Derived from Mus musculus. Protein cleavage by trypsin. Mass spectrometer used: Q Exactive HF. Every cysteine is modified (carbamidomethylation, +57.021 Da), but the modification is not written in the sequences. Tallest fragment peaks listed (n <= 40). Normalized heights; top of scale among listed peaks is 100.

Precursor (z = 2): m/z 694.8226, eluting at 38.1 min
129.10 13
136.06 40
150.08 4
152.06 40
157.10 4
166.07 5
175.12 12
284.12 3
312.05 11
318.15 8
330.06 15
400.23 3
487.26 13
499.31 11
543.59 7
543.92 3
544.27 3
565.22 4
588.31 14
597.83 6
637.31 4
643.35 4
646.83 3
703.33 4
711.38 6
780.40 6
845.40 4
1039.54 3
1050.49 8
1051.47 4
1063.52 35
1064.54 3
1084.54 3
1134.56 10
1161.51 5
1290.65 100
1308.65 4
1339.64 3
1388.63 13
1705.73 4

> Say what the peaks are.
m/z 129.10: a2
m/z 157.10: b2
m/z 175.12: y1
m/z 284.12: int(PAD)
m/z 499.31: y4
m/z 711.38: y6
m/z 1063.52: y10-H3PO4
m/z 1134.56: y11-H3PO4
m/z 1161.51: y10
m/z 1388.63: precursor

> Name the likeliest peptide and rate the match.
GVAPADS[Phospho]PDAPRR - near certain, 99%